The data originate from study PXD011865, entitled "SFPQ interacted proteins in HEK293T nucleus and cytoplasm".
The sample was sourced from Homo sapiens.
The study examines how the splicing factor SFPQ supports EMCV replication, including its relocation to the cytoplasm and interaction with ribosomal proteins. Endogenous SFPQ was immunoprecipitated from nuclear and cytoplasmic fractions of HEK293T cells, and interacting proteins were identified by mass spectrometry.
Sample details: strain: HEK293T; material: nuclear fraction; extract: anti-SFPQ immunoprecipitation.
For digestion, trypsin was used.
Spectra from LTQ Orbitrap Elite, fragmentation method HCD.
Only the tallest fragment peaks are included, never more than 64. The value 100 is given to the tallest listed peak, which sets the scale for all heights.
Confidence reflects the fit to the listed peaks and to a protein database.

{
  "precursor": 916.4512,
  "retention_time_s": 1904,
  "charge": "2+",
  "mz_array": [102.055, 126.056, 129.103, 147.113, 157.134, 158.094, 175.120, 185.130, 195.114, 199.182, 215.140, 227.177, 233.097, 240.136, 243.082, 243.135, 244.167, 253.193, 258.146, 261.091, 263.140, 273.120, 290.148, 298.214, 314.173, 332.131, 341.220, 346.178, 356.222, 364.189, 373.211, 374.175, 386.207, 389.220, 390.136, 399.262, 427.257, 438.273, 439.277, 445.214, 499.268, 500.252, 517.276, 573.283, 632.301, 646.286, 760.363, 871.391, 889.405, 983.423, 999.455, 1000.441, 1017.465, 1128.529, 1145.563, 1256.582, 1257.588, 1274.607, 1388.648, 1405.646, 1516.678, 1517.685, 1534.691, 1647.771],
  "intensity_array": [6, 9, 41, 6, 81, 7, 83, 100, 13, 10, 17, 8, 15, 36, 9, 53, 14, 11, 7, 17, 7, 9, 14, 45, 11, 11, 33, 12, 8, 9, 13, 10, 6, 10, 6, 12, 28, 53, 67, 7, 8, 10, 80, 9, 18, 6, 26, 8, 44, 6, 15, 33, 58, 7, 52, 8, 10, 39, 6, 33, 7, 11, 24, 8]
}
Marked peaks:
  175.120 y1
  290.148 y2
  389.220 y3
  517.276 y4
  632.301 y5
  760.363 y6
  889.405 y7
  1017.465 y8
  1145.563 y9
  573.283 y9^2+
  1274.607 y10
  1405.646 y11
  1534.691 y12
  1647.771 y13
  185.130 b2
  298.214 b3
  427.257 b4
  158.094 y1-NH3
  273.120 y2-NH3
  499.268 y4-H2O
  500.252 y4-NH3
  871.391 y7-H2O
  999.455 y8-H2O
  1000.441 y8-NH3
  1128.529 y9-NH3
  1257.588 y10-NH3
  1516.678 y12-H2O
  157.134 a2
  399.262 a4
  199.182 int LI-CO
  215.140 int IE-CO
  227.177 int LI
  233.097 int EM-CO
  240.136 int EK-H2O
  243.082 int EM-H2O
  243.135 int IE
  258.146 int EK
  261.091 int EM
  356.222 int LIE
  374.175 int IEM
  386.207 int EKQ
  390.136 int EME
  102.055 E immonium
  1517.685 y12-H2O 13C
Peptide call: ALIEMEKQQ(+0.98)QDQVDR (fairly confident)
Calculated mass: 1830.8782 Da; Precursor error: +5.3 ppm; Intensity explained: 76%; Protein: Non-POU domain-containing octamer-binding protein (NONO, Q15233); Species: Homo sapiens; Order taken from the database: A1-L2